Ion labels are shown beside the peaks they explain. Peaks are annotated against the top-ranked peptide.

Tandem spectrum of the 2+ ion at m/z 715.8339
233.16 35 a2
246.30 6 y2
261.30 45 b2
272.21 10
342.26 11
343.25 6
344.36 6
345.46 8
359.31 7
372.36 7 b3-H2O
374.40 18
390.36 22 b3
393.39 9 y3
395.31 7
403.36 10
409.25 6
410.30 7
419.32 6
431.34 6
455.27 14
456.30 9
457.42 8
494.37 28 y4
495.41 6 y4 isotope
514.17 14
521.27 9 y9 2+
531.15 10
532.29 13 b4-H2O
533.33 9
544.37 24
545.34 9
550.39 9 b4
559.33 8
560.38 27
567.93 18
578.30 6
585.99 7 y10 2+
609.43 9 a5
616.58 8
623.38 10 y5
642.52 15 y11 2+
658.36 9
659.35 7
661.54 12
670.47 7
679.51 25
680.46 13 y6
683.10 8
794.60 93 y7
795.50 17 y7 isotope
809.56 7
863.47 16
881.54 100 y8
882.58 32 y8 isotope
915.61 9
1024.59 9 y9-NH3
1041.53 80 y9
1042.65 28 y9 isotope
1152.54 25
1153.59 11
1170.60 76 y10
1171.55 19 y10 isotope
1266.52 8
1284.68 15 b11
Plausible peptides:
1) FLEC[Carbamidomethyl]SNGETFVK (99%)
Mods: carbamidomethylation on C4 | Precursor mass error: -1.1 ppm | Share of listed intensity explained: 63% | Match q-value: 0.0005 | Order not shown by the fragments: none

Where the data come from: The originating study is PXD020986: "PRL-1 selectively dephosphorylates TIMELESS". Sample organism: Drosophila melanogaster. Proteolysis: trypsin. Note that the data were acquired on LTQ Orbitrap Elite with CID fragmentation. The fragment scans are low resolution (about ±0.5 m/z).